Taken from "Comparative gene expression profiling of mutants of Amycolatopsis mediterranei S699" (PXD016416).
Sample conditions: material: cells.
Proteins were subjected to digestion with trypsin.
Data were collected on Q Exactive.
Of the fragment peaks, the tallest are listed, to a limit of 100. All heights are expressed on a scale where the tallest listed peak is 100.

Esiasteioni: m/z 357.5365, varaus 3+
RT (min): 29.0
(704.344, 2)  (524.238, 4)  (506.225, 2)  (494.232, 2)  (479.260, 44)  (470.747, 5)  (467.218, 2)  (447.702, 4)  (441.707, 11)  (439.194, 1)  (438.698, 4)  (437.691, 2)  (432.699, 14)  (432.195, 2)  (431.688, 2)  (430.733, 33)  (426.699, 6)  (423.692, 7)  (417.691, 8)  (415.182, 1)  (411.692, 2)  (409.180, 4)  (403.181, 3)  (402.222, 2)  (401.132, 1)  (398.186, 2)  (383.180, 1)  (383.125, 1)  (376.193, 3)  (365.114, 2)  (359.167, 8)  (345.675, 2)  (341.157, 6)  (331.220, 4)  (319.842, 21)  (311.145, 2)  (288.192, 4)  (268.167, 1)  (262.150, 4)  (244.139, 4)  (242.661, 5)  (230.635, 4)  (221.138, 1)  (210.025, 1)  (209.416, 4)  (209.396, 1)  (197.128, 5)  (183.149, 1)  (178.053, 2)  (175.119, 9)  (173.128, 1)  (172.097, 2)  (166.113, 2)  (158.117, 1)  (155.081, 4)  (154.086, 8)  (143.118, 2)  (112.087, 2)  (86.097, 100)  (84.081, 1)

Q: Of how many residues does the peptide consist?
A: Residue count: 9.

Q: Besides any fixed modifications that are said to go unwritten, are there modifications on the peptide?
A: No, nothing to report.

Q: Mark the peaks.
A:
y(1): 175.119
y(2): 331.220
y(2)^2: 166.113
y(3)^2: 230.635
y(6)^2: 402.222
y(7)^2: 430.733
y(8)^2: 479.260
y(8)^3: 319.842
b(3): 268.167
y(8)-NH3^2: 470.747
a(2): 183.149
internal PG: 155.081
imm(L/I): 86.097
imm(R-NH3): 112.087

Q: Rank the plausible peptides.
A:
* IPGLTEERR [firm]